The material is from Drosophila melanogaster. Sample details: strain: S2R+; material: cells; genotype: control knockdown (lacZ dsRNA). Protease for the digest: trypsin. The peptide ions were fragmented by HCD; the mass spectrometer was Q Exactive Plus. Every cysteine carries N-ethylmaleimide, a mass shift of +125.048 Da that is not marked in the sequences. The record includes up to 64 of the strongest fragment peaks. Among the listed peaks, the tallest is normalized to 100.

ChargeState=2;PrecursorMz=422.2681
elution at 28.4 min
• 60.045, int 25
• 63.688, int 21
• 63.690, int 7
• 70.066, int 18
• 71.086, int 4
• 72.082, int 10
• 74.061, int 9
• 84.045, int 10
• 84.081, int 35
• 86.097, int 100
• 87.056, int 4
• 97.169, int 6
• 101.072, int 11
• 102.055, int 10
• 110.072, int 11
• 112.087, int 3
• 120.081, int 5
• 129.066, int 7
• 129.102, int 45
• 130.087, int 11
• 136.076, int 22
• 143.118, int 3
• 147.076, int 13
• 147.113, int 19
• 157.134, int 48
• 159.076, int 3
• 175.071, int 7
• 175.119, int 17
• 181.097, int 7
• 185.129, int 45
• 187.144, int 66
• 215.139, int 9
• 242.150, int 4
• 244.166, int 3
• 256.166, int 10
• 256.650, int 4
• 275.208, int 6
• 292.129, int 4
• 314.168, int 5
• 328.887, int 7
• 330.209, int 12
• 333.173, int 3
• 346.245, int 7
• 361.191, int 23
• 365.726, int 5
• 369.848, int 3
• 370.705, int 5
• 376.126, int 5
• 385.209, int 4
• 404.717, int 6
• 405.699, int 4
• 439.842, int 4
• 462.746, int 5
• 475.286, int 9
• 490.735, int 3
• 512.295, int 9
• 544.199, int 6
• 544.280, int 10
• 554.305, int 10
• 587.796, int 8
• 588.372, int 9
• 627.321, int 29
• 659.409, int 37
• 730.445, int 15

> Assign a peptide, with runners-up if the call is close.
- LAAIEAKK (secure)

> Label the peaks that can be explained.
[(86.097, "imm(L/I)"), (157.134, "a(2)+"), (129.102, "y(1)-H2O+"), (185.129, "b(2)+"), (659.409, "y(6)+"), (84.081, "imm(K-NH3)"), (147.113, "y(1)+"), (730.445, "y(7)+"), (330.209, "y(6)++"), (130.087, "y(1)-NH3+"), (102.055, "imm(E)"), (256.166, "b(3)+"), (84.045, "imm(E-H2O)"), (475.286, "y(4)+"), (588.372, "y(5)+"), (346.245, "y(3)+"), (275.208, "y(2)+"), (365.726, "y(7)++"), (385.209, "internal AAIE")]

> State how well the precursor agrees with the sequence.
Compared with the calculated m/z (422.2686), the error amounts to -1.1 ppm.

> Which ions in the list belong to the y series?
y1, y2, y3, y4, y5, y6 and y7.

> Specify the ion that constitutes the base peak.
Ion: imm(L/I). m/z: 86.097. Corresponds to the immonium ion of leucine or isoleucine.

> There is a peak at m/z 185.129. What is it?
The identity of the m/z 185.129 peak is b(2)+: the first 2 residues (LA), charge 1+.